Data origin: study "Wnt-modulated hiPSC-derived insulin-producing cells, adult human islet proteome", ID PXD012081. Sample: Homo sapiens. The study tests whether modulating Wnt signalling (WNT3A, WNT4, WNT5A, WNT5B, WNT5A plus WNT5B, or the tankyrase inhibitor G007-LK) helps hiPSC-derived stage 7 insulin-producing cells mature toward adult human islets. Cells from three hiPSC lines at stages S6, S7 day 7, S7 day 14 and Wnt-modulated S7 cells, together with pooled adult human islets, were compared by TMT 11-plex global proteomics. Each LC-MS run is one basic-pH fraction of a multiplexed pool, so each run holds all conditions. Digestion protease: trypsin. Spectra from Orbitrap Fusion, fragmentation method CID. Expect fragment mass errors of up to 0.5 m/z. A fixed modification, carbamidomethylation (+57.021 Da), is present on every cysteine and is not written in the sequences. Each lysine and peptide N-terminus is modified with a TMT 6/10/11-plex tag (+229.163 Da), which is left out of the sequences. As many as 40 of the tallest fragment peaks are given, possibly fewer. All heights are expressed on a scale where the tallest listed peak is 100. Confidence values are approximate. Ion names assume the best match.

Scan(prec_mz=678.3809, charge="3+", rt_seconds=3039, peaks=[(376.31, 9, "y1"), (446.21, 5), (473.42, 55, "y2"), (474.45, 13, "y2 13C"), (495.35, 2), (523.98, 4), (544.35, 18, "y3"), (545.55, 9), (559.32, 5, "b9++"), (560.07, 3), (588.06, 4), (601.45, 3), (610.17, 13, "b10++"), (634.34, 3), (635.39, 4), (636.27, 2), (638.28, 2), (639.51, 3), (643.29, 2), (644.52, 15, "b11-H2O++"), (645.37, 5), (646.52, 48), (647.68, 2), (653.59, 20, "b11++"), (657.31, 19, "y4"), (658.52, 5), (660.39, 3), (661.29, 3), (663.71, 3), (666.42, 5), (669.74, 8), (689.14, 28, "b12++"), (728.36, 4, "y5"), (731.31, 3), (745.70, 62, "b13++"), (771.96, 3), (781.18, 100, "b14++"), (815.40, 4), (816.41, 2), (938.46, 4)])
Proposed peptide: RCTGGEVGATSALAPK
Match confidence: firm, 99%
Modifications: only the fixed ones | Molecular formula: C80[13C]8H151N23[15N]2O27S | Monoisotopic mass: 2032.1141 Da | Mass error: +3.3 ppm | Share of listed intensity explained: 71% | Cleavage: one end was not made by the enzyme